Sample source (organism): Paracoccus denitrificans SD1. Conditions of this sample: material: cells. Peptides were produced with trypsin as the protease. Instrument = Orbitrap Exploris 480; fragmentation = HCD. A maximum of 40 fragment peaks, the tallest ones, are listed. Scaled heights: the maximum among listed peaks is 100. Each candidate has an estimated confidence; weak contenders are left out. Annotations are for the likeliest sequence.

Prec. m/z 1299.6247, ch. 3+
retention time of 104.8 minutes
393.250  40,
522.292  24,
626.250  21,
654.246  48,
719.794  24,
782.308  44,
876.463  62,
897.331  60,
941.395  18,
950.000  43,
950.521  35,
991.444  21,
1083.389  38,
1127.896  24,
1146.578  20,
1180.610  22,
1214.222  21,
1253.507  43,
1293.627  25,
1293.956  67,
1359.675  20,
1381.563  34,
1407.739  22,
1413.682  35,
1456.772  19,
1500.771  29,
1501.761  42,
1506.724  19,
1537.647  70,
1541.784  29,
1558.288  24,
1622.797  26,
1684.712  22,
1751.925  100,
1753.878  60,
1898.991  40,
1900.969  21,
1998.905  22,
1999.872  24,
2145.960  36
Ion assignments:
1751.925 → y15
1537.647 → b16
1293.956 → prec-NH3+++
876.463 → y15++
897.331 → b9
654.246 → b7
782.308 → b8
950.000 → y16++
1253.507 → b13
393.250 → y3
1898.991 → y16
1083.389 → b11
2145.960 → b21
1413.682 → y12
1381.563 → b14
1541.784 → y13
1500.771 → y27++
1293.627 → prec-H2O+++
522.292 → y4
719.794 → b15++
1558.288 → y28++
1684.712 → b17
1407.739 → y25++
1180.610 → y20++
626.250 → a7
941.395 → b19-H2O++
Call: SGDAEGHQDGEGIQGVFQSVFPIKDFNETATLEFVK (probable, 90%)
Mods: none | Formula: C173H258N44O59 | Error: -0.5 ppm | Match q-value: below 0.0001 | Species: Paracoccus denitrificans | Order not shown by the fragments: S1-H7, G10-E11, G12-I13, Q18-V20, P22-I23, D25-L32, F34-K36